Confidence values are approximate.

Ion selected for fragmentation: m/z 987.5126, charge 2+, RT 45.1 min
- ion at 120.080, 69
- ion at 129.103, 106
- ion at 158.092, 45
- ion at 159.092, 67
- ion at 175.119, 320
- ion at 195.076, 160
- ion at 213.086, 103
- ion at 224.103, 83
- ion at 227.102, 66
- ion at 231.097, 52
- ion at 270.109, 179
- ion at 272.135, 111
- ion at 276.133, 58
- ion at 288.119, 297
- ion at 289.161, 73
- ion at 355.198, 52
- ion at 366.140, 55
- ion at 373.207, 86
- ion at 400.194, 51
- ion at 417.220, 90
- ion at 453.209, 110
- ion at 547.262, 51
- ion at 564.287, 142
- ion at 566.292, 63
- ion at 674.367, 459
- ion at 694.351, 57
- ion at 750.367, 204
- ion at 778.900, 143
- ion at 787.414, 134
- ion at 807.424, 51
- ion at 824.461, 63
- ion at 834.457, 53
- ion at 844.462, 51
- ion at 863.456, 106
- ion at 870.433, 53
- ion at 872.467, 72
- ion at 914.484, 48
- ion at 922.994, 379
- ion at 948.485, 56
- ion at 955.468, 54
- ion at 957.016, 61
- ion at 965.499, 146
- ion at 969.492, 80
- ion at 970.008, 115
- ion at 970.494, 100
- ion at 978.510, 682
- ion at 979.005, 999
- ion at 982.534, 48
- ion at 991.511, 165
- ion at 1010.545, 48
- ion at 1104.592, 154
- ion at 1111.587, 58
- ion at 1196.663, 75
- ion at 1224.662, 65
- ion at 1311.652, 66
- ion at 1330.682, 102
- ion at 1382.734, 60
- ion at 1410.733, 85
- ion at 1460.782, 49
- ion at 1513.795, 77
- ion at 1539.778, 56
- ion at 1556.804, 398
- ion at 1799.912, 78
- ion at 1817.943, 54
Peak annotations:
parent-NH3++	979.005
parent-H2O++	978.510
y10++	674.367
y12-NH3	1556.804
y15++	922.994
y1	175.119
b3	288.119
y5	750.367
b3-H2O	270.109
y7	991.511
y8	1104.592
b9-H2O	965.499
y12-NH3++	778.900
y4	564.287
y12++	787.414
y2-NH3	272.135
y6	863.456
b2-H2O	213.086
y10-NH3	1330.682
y3	417.220
b12	1410.733
b15	1799.912
a11	1196.663
y2	289.161
y14++	872.467
Imm-F	120.080
Imm-W	159.092
PE internal	227.102
b11	1224.662
a12	1382.734
FQ internal	276.133
b10	1111.587
b13-H2O	1539.778
b8	870.433
b2	231.097
y4-NH3	547.262
y3-NH3	400.194
y15-NH3++	914.484
y1-NH3	158.092
Best candidate: ETGLPESRIQLWFQNR
Probability: 0.99
Modifications: none
Formula: C88H136N26O26
Precursor mass error: -0.6 ppm
Bond coverage: 13 of 15
Neutral mass: 1973.011 Da
Stretches of unproven order: P5-E6, S7-R8

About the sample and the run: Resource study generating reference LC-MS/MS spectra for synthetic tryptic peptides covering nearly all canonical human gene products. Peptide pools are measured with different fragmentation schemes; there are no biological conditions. Sample details: run type: standard. Fragmented using HCD. The peptides are synthetic standards.